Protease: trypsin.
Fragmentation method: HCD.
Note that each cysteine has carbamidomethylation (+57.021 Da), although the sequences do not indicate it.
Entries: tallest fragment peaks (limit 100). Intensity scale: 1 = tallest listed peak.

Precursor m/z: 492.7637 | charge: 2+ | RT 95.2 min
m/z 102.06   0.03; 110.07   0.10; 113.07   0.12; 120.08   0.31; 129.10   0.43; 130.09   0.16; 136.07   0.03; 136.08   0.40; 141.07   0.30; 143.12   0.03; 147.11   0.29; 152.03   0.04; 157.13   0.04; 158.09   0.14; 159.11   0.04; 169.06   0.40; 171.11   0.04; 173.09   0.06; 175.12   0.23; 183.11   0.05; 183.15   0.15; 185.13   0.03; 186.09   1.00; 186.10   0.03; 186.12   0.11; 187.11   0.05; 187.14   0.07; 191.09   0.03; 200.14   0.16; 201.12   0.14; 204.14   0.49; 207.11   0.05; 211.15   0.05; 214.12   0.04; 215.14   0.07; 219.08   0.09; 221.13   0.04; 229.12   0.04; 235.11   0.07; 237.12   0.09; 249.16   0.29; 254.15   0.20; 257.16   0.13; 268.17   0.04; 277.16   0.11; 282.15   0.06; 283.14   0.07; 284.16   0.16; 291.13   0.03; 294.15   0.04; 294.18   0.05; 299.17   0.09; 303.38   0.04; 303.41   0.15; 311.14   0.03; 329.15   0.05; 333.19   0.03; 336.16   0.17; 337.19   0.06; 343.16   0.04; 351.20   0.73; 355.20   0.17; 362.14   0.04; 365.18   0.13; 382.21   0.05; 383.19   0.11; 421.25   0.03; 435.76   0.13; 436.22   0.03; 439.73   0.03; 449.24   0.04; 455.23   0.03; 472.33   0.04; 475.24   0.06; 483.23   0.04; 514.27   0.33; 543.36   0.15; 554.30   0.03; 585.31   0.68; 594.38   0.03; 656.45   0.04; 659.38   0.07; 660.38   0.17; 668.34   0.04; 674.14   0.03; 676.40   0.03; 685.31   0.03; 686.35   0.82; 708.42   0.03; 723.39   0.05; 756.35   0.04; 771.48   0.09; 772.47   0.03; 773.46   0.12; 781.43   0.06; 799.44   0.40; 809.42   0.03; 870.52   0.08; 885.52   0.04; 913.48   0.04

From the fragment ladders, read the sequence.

Precursor m/z 492.7637 at 2+ works out to 983.513 Da neutral mass.

From a start of water plus a proton (19.018), the y ions read from the C-terminal end:
y1 147.11: +128.09 = K
y2 204.14: +57.03 = G
y3 351.20: +147.06 = F
y4 514.27: +163.07 = Y
y5 585.31: +71.04 = A
y6 686.35: +101.04 = T
y7 799.44: +113.09 = L/I
y8 913.48: +114.04 = N
Gap between the last y ion and the whole peptide (MH+): 71.04 = A

b ions: N-terminus first, starting mass one proton (1.007):
b2 186.09: +185.08 = possibly A + N, or G + Q (order not shown)
b3 299.17: +113.08 = L/I

matched_peptide = ANLTAYFGK; calculated_mass = 983.508 Da. Caveat: nothing in these steps tells L from I.

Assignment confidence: 99%
Assigned peaks: 120.08 F immonium, 129.10 y1-H2O, 130.09 y1-NH3, 136.08 Y immonium, 147.11 y1, 158.09 a2, 169.06 b2-NH3, 173.09 internal TA, 186.09 b2, 186.12 y2-H2O, 187.11 y2-NH3, 187.14 internal LT-CO, 204.14 y2, 207.11 internal AY-CO, 215.14 internal LT, 235.11 internal AY, 282.15 b3-NH3, 283.14 internal YF-CO, 299.17 b3, 311.14 internal YF, 333.19 y3-H2O, 336.16 internal TAY, 351.20 y3, 382.21 b4-H2O, 383.19 b4-NH3, 449.24 internal LTAY, 483.23 internal TAYF, 514.27 y4, 585.31 y5, 668.34 y6-H2O, 686.35 y6, 781.43 y7-H2O, 799.44 y7, 913.48 y8